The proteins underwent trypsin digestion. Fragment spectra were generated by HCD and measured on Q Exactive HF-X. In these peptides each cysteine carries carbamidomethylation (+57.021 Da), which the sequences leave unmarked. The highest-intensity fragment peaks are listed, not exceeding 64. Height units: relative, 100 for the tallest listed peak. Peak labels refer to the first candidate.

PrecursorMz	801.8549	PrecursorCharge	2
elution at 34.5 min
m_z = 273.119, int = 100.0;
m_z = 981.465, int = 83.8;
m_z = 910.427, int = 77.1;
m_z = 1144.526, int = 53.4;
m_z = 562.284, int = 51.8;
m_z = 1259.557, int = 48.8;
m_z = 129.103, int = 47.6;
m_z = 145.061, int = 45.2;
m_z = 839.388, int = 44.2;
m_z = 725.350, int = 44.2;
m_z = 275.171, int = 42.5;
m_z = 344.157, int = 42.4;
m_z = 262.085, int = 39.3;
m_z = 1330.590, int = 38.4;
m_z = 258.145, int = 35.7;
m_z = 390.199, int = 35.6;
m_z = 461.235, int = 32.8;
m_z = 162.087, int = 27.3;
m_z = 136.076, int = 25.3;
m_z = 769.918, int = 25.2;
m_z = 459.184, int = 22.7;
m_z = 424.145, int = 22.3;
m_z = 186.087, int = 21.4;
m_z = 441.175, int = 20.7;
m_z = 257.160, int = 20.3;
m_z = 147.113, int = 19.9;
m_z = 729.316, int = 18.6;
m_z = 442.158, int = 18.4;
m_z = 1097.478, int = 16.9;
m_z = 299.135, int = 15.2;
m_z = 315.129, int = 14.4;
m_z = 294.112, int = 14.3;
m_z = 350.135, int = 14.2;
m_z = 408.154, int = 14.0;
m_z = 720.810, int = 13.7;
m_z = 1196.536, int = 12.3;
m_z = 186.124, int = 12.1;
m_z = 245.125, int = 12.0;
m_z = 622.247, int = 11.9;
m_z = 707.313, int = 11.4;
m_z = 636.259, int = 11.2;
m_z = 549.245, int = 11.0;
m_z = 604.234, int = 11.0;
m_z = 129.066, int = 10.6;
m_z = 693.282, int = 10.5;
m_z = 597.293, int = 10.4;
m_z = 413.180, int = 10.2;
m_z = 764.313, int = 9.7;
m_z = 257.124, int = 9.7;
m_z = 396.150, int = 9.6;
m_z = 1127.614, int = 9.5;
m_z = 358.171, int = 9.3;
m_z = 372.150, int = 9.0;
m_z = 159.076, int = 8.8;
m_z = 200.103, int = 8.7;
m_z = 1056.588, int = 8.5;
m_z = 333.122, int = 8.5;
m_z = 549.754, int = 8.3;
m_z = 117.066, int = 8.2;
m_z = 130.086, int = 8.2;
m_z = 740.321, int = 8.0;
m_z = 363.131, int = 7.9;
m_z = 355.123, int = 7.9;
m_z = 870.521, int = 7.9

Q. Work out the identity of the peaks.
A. 273.119 -> b3 | 981.465 -> y9 | 910.427 -> y8 | 1144.526 -> y10 | 562.284 -> y5 | 1259.557 -> y11 | 129.103 -> y1-H2O | 145.061 -> b2 | 839.388 -> y7 | 725.350 -> y6 | 275.171 -> y2 | 344.157 -> b4 | 1330.590 -> y12 | 258.145 -> y2-NH3 | 390.199 -> y3 | 461.235 -> y4 | 136.076 -> Y immonium | 459.184 -> b5 | 186.087 -> int. GQ | 441.175 -> b5-H2O | 257.160 -> y2-H2O | 147.113 -> y1 | 442.158 -> b5-NH3 | 315.129 -> int. QAD | 350.135 -> int. ADY | 245.125 -> a3 | 622.247 -> b6 | 604.234 -> b6-H2O | 693.282 -> b7 | 257.124 -> int. GQA | 372.150 -> int. GQAD | 200.103 -> int. QA | 117.066 -> a2 | 130.086 -> y1-NH3

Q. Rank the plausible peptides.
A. {"SGQADYAANYTADQK": "99%"}

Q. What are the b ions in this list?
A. b2, b3, b4, b5, b6 and b7.

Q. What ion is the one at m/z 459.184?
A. The ion at m/z 459.184 is b5, corresponding to the first 5 residues (SGQAD), charge 1+.

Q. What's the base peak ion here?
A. That peak, m/z 273.119, is b3: the first 3 residues (SGQ), charge 1+.